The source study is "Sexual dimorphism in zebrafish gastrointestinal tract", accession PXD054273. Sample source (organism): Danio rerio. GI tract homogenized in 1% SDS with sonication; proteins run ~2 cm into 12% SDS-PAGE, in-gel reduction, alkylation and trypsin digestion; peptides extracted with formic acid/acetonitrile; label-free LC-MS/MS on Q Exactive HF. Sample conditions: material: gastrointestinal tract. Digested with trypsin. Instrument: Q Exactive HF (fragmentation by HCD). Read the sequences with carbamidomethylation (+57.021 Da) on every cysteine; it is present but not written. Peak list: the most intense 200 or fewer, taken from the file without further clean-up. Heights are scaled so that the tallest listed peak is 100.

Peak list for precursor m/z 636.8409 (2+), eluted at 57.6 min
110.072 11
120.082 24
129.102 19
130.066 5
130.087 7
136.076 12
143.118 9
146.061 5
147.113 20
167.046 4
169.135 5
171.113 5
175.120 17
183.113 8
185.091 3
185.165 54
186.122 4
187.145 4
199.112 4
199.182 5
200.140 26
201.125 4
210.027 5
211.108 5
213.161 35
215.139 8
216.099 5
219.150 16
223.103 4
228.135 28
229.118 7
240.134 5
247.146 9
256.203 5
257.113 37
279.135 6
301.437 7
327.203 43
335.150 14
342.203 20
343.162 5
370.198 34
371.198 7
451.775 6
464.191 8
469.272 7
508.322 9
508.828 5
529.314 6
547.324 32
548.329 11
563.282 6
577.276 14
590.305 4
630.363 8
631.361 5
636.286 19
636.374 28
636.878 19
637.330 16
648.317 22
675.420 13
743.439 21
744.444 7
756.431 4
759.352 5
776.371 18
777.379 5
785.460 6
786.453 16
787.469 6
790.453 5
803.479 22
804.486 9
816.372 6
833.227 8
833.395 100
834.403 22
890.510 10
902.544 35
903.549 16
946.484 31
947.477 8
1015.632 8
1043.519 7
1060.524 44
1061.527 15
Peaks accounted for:
175.120  y1+
335.150  y2+
464.191  y3+
577.276  y4+
648.317  y5+
776.371  y6+
833.395  y7+
946.484  y8+
1060.524  y9+
213.161  b2+
327.203  b3+
759.352  y6-NH3+
816.372  y7-NH3+
185.165  a2+
777.379  y6+ isotope
834.403  y7+ isotope
1061.527  y9+ isotope
Candidate peptides:
1. VLNLGQALECR: 99%
Modified residues: only the fixed ones | Theoretical neutral mass: 1271.6656 Da | Precursor mass error: +1.3 ppm | Explained intensity: 37% | Bonds covered: 9 of 10 | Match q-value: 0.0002 | Species: Danio rerio | Order not fixed by the main ion series: V1-L2